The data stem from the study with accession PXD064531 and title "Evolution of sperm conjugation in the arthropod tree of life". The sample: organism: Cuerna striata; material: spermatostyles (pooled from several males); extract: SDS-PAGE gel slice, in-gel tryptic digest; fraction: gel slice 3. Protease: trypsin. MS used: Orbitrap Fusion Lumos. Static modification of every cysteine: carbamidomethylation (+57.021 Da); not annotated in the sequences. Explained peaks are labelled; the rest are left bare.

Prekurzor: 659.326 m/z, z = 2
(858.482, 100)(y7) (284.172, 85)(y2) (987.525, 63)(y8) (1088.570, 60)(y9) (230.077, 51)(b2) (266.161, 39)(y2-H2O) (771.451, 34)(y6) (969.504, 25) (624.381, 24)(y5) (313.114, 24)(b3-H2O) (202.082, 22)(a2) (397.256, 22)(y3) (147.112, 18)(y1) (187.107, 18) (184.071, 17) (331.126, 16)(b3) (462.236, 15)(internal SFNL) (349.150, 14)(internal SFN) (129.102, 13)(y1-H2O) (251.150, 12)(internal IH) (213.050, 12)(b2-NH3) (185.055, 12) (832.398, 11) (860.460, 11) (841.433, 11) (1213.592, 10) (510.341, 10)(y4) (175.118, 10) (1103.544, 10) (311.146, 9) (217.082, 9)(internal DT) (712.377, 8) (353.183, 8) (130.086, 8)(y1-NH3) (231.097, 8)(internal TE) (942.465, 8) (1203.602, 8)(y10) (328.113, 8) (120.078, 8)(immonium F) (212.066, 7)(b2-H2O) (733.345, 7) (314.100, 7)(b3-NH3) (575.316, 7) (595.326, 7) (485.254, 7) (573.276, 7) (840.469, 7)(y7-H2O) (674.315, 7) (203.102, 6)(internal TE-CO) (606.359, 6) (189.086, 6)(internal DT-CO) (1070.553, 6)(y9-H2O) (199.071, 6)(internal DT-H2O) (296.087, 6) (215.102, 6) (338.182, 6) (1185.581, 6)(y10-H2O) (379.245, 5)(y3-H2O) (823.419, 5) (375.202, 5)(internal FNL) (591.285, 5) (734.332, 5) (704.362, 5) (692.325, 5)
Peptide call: NDTESFNLIHK
Conf.: 0.99
Other possibilities: nothing close
Matched intensity: 73%; Bond coverage: 10 of 10